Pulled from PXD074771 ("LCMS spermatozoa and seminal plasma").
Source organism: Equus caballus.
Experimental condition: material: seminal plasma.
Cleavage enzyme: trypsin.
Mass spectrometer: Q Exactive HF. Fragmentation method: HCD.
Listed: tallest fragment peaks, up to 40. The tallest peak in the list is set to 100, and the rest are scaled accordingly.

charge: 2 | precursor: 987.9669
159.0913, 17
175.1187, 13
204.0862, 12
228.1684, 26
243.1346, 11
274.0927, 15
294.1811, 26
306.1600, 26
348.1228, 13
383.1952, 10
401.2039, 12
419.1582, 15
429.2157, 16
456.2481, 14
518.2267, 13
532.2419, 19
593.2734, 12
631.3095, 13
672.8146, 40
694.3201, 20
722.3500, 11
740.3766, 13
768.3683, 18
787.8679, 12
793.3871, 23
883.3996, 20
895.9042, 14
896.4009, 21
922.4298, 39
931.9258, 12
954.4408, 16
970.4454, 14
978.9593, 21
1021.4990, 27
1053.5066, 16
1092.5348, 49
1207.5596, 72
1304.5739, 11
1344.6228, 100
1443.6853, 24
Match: IASEMVHDAVEVTSAEMR (99%)
Modified residues: none
Elemental formula: C81H135N23O30S2
Explained intensity: 79%
Precursor neutral mass: 1973.919 Da
Order not fixed by the main ion series: I1-A2, S3-E4, S14-E16
Identified fragments:
ion	m/z
y1	175.1187
y2	306.1600
internal SEM	348.1228
b4-H2O	383.1952
b4	401.2039
internal ASEM	419.1582
b5	532.2419
y5	593.2734
b6	631.3095
y12(2+)	672.8146
y6	694.3201
y13(2+)	722.3500
a7	740.3766
b7	768.3683
y14(2+)	787.8679
y7	793.3871
b8	883.3996
y16(2+)	895.9042
y16(2+) 13C	896.4009
y8	922.4298
b9	954.4408
parent-H2O(2+)	978.9593
y9	1021.4990
b10	1053.5066
y10	1092.5348
y11	1207.5596
y12	1344.6228
y13	1443.6853